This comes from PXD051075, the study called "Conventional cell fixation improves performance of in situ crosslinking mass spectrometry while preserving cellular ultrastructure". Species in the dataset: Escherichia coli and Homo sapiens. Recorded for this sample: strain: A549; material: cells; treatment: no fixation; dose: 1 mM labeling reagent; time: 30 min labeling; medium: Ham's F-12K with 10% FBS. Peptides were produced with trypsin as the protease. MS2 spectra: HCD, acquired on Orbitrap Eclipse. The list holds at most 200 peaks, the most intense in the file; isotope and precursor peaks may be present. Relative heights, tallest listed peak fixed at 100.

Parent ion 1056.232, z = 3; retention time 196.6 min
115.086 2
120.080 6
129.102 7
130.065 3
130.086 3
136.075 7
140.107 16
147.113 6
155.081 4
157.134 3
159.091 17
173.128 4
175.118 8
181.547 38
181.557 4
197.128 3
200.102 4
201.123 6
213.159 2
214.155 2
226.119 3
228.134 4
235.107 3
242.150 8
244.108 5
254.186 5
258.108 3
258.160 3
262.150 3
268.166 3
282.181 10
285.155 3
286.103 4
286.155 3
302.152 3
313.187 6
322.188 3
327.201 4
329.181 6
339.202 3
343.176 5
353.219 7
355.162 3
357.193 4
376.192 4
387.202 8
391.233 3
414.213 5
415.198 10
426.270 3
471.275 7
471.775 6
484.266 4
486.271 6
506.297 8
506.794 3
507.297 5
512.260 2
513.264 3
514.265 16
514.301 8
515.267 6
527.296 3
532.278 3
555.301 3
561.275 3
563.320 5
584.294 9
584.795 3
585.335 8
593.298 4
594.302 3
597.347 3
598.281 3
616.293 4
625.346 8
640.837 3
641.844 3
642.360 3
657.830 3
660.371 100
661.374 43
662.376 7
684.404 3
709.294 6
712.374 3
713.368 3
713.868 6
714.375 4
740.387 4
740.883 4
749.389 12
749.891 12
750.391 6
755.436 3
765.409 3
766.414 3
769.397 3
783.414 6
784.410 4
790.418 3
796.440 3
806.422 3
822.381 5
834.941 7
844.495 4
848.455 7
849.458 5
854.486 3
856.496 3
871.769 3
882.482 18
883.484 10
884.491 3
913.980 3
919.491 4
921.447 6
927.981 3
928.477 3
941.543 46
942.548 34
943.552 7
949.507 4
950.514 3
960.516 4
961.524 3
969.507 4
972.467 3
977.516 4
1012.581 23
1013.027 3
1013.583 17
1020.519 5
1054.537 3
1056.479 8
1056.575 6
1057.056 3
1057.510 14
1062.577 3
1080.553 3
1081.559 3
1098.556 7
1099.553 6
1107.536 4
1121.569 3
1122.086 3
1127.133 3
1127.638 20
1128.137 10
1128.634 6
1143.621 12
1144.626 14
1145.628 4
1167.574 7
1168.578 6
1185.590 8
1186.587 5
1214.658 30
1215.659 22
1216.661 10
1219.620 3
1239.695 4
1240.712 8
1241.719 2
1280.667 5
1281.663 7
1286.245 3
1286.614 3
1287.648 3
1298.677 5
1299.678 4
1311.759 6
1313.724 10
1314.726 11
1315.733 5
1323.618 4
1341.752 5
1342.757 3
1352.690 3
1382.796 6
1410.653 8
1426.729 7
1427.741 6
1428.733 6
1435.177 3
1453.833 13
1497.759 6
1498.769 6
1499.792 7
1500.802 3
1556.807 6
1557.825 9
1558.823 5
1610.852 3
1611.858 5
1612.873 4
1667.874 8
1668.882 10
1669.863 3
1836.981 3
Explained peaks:
120.080 imm(F)
129.102 y1-H2O
130.086 y1-NH3
136.075 imm(Y)
147.113 y1
155.081 internal-PG
159.091 imm(W)
173.128 internal-LS-CO
200.102 internal-QA
201.123 internal-LS
214.155 internal-IQ-CO
242.150 internal-IQ
244.108 internal-GW
254.186 internal-PK(prop)-CO
258.160 internal-WV-CO
282.181 internal-PK(prop)
286.155 internal-WV
302.152 internal-VAM
313.187 internal-IQA
329.181 internal-SIQ
339.202 internal-K(prop)PG
343.176 internal-GWV
353.219 internal-APK(prop)
357.193 b3-H2O
391.233 y3-H2O
414.213 internal-GWVA
415.198 internal-PGPY
426.270 internal-IQAL
471.275 y8++
471.775 y8++ isotope
484.266 a4
506.297 y4
507.297 y4 isotope
512.260 b4
514.265 internal-PGPYV
515.267 internal-PGPYV isotope
563.320 y5
584.294 b11-H2O++
584.795 b11-H2O++ isotope
593.298 b11++
597.347 a5
625.346 b5
640.837 b12-H2O++
660.371 y6
661.374 y6 isotope
662.376 y6 2nd isotope
712.374 b6
713.868 b13++
714.375 b13++ isotope
740.387 b14-H2O++
740.883 b14-H2O++ isotope
749.389 b14++
749.891 b14++ isotope
750.391 b14++ 2nd isotope
765.409 b7-H2O
766.414 b7-H2O isotope
783.414 b7
784.410 b7 isotope
844.495 y7
854.486 a8
882.482 b8
883.484 b8 isotope
884.491 b8 2nd isotope
941.543 y8
942.548 y8 isotope
943.552 y8 2nd isotope
969.507 b9
1012.581 y9
1013.583 y9 isotope
1080.553 b10-H2O
1081.559 b10-H2O isotope
1098.556 b10
1099.553 b10 isotope
1143.621 y10
1144.626 y10 isotope
1145.628 y10 2nd isotope
1167.574 b11-H2O
1168.578 b11-H2O isotope
1185.590 b11
1186.587 b11 isotope
1214.658 y11
1215.659 y11 isotope
1216.661 y11 2nd isotope
1280.667 b12-H2O
1281.663 b12-H2O isotope
1298.677 b12
1299.678 b12 isotope
1313.724 y12
1314.726 y12 isotope
1315.733 y12 2nd isotope
1426.729 b13
1427.741 b13 isotope
1428.733 b13 2nd isotope
1497.759 b14
1498.769 b14 isotope
1610.852 b15
1611.858 b15 isotope
1612.873 b15 2nd isotope
1667.874 b16
1668.882 b16 isotope
Proposed peptide: LFNHLSAVSESIQALGWVAMAPK(prop)PGPYVK [very likely, 90%]
Elemental formula: C148H228N36O39S
Protein: Adenylyl cyclase-associated protein 1 (CAP1, Q01518)
Position in protein: 127-155
Taxon: Homo sapiens
Measured neutral mass: 3165.674 Da
Stretches of unproven order: L1-H4, P26-V28